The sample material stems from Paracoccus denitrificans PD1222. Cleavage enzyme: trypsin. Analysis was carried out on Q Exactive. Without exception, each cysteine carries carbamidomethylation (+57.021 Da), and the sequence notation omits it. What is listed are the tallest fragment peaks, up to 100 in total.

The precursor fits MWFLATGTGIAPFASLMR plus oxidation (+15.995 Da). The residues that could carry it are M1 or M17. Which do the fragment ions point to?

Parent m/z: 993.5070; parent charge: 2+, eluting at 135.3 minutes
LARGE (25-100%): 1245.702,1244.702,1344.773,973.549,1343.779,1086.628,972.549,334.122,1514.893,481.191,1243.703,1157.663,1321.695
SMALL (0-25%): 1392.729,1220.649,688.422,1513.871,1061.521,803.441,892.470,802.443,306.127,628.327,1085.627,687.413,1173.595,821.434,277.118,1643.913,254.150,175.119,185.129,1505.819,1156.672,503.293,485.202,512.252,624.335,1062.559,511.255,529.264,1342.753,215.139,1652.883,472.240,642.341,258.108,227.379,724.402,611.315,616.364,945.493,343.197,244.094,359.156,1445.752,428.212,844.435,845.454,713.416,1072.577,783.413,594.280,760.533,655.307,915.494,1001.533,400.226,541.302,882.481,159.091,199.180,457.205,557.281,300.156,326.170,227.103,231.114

The location is M1: M[+15.9949]WFLATGTGIAPFASLMR. Fits M1, not M17: b2 at 334.122, b3 at 481.191 and y13 at 1321.695.

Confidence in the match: secure, 98%
Identified fragments: b2 = 334.122; b3 = 481.191; y13 = 1321.695; y14 = 1392.729; y12 = 1220.649; y8 = 892.470; a2 = 306.127; y7 = 821.434; y1 = 175.119; y15 = 1505.819; y16 = 1652.883; b4 = 594.280; immonium W = 159.091
Apparently also in the isolation window: LTGAEGLVSALGIDALSQLR [z=2] - b2 = 215.139; b4 = 343.197; b5 = 472.240; y4 = 503.293; b6 = 529.264; y6 = 687.413; y7 = 802.443; y9 = 972.549; y10 = 1085.627; y11 = 1156.672; y12 = 1243.703